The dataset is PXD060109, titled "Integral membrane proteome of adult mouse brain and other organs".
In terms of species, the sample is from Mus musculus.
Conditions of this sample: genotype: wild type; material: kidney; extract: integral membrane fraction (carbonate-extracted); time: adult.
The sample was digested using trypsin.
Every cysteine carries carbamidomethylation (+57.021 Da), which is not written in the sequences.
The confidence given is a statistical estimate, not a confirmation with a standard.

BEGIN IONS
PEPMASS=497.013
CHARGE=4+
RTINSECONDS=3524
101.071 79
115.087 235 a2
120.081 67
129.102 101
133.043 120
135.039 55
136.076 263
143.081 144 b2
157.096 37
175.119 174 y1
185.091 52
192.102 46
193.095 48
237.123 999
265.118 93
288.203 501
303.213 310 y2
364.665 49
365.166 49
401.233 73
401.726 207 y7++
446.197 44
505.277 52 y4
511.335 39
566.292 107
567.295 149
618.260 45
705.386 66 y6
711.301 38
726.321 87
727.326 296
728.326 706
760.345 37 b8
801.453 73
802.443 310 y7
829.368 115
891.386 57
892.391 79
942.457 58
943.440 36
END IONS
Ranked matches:
1. AASGTKEDPNLVPSISN[+0.9840]KR, probability 90%
Monoisotopic mass: 1984.0225 Da | Backbone bonds with an ion: 7 of 18 | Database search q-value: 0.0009 | Residues whose order the peaks leave open: S3-D8, P9-V12, S14-I15, S16-N17